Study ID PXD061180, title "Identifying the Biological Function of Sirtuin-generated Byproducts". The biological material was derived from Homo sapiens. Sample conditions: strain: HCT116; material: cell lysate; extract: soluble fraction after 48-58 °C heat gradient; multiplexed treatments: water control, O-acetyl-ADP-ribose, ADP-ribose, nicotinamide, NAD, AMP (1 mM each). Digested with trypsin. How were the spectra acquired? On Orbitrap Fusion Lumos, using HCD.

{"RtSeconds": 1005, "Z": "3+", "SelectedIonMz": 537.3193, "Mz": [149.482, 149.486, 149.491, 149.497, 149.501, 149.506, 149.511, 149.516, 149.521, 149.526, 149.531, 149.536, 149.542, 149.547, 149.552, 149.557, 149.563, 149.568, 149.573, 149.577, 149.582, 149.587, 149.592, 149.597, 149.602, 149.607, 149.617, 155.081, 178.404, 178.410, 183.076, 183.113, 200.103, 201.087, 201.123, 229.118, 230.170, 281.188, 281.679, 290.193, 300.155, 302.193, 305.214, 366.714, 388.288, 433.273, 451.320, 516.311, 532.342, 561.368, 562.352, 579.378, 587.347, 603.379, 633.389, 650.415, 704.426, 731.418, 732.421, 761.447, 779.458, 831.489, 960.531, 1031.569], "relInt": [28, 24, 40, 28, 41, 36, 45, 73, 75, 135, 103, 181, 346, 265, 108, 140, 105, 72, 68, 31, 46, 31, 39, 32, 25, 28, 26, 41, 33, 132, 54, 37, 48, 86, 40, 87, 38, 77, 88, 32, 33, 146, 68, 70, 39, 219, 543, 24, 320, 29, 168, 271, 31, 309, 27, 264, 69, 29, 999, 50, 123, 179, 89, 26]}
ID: [+304.2071]-QVAEVEAQK[+304.2071] [99%]
PTMs: a TMTpro tag on the N-terminus and a TMTpro tag on K9
Calculated mass: 1608.9332 Da
Precursor mass error: +1.8 ppm
Bond coverage: 8 of 8
Protein match: Golgin subfamily A member 4 (GOLGA4, Q13439)
Neutral mass: 1608.936 Da
Residues whose order the peaks leave open: none
Identified fragments:
183.076: int AE-H2O
200.103: int AQ
201.087: int AE
201.123: int EV-CO
229.118: int EV
281.679: y2-NH3++
290.193: y2++
300.155: int VAE
305.214: intact tag
433.273: b1
451.320: y1
532.342: b2
561.368: y2-H2O
562.352: y2-NH3
579.378: y2
603.379: b3
633.389: y3-NH3
650.415: y3
704.426: a4
732.421: b4
761.447: y4-H2O
779.458: y4
831.489: b5
960.531: b6
1031.569: b7